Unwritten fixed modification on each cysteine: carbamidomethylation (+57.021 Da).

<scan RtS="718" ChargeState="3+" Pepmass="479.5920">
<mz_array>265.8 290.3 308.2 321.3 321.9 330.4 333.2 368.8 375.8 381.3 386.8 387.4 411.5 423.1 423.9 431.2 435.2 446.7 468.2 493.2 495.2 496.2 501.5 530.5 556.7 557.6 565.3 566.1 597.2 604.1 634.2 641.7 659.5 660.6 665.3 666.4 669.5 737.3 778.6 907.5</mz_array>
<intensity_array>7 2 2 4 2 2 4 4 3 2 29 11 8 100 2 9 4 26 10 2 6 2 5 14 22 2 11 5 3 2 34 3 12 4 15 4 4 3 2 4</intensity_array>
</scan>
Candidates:
1) VAHQNDLEVQKR [99%]
Mods: none; Error: +0.7 ppm; Explained intensity: 77%; Species: Acetobacterium wieringae; Order not shown by the fragments: N5-D6, Q10-R12
Fragment annotation: 290.3: b3-H2O+; 308.2: b3+; 333.2: b6++; 386.8: y6++; 423.1: y10+++; 431.2: y3+; 446.7: y11+++; 501.5: y8++; 530.5: y4+; 556.7: y9-H2O++ or y9-NH3++; 565.3: y9++; 634.2: y10++; 659.5: y5+; 660.6: y5+ isotope; 665.3: b6+; 666.4: b6+ isotope; 669.5: y11++; 907.5: b8+

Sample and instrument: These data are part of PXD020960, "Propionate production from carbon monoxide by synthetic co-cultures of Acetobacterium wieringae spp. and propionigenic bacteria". Species in the dataset: Acetobacterium wieringae and Anaerotignum neopropionicum DSM 3847. Experimental condition: strain: Acetobacterium wieringae strain JM + Anaerotignum neopropionicum DSM 3847; material: cell pellet; treatment: carbon monoxide with 20 mM acetate; medium: basal medium with 1 mM formate, 0.1 g/L yeast extract, 20 mM acetate, CO/N2/CO2 (50:30:20) headspace; time: day 15; extract: SDS lysate, in-gel trypsin digest; fraction: gel slice 3. Digestion of the proteins employed trypsin. MS instrument: LTQ Orbitrap | fragmentation: CID. Fragment masses are of low resolution, good to about 0.5 m/z.